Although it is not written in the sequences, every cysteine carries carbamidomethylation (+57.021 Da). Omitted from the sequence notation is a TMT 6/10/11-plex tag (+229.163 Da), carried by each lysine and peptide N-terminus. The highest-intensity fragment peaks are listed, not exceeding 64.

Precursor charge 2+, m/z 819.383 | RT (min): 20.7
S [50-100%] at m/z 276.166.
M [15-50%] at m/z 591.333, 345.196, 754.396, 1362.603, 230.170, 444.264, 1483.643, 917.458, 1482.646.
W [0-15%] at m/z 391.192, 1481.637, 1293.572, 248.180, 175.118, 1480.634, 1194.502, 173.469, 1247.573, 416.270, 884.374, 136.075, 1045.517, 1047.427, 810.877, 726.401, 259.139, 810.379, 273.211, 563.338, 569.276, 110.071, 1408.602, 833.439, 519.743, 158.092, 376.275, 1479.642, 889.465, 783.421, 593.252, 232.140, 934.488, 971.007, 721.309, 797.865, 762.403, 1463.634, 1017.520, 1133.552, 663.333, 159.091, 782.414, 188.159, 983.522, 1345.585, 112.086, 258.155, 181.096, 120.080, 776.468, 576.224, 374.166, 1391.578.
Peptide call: DVFYYQSDDTR
Assignment confidence: 0.99
Molecular formula: C70[13C]4H105N16[15N]O25
Calculated mass: 1636.7572 Da
Matched intensity: 74%
Backbone bonds with an ion: 9 of 10
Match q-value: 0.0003
Taxon: Chaetomium thermophilum
Order not shown by the fragments: S7-D8
Peak assignments: y1 +R at 175.118, y2 +T at 276.166, y3 +D at 391.192, y5 +SD at 593.252, y6 +Q at 721.309, y7 +Y at 884.374, y8 +Y at 1047.427, y9 +F at 1194.502, y10 +V at 1293.572, b1 +D at 345.196, b2 +V at 444.264, b3 +F at 591.333, b4 +Y at 754.396, b5 +Y at 917.458, b6 +Q at 1045.517, b8 +SD at 1247.573, b9 +D at 1362.603, y1-17 at 158.092, y2-18 at 258.155, y2-17 at 259.139, y3-17 at 374.166, y5-17 at 576.224, b9-17 at 1345.585, a2 at 416.270, a3 at 563.338, a4 at 726.401, a5 at 889.465, a6 at 1017.520, parent-18(2+) at 810.379, parent-17(2+) at 810.877, Imm-R-17 at 112.086, Imm-F at 120.080, Imm-Y at 136.075, whole tag at 230.170

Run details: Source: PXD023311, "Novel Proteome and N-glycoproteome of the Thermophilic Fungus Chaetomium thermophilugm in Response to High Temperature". The biological material was derived from Thermochaetoides thermophila. The sample: strain: CGMCC 3.17990; material: mycelium; medium: CCM medium; time: 3 days growth; temperature: 30, 50 and 55 °C mixed in one TMT set; fraction: 6. Protein digestion was performed with trypsin. The peptide ions were fragmented by HCD; the mass spectrometer was Q Exactive Plus.